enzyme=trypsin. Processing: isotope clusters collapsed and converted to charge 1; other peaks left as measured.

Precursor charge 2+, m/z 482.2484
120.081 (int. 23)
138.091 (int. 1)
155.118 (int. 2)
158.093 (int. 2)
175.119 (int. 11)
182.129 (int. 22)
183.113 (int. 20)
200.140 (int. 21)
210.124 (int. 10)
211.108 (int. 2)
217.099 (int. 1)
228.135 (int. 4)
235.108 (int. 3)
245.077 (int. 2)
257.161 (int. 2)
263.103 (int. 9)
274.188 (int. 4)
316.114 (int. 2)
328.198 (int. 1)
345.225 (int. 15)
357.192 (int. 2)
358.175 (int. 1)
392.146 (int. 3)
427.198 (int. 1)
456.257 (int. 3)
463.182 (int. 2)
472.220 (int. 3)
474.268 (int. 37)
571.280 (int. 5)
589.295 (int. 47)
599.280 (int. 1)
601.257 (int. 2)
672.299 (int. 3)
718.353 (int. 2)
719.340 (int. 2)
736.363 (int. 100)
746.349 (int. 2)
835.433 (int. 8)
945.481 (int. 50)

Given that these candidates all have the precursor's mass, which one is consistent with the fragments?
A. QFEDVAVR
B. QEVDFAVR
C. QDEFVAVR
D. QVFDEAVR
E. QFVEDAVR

D

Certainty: 0.99
Labelled peaks: {"y1": 175.119, "y2": 274.188, "y3": 345.225, "y4": 474.268, "y5": 589.295, "y6": 736.363, "y7": 835.433, "b2": 228.135, "y1-NH3": 158.093, "y2-NH3": 257.161, "y3-NH3": 328.198, "y4-H2O": 456.257, "y5-H2O": 571.280, "y6-H2O": 718.353, "y6-NH3": 719.340, "b2-H2O": 210.124, "b2-NH3": 211.108, "b3-H2O": 357.192, "b3-NH3": 358.175, "b4-H2O": 472.220, "b5-H2O": 601.257, "b6-H2O": 672.299, "a2": 200.140, "FD-CO internal": 235.108, "DE internal": 245.077, "FD internal": 263.103, "DEA internal": 316.114, "FDE internal": 392.146, "FDEA internal": 463.182, "immonium F": 120.081}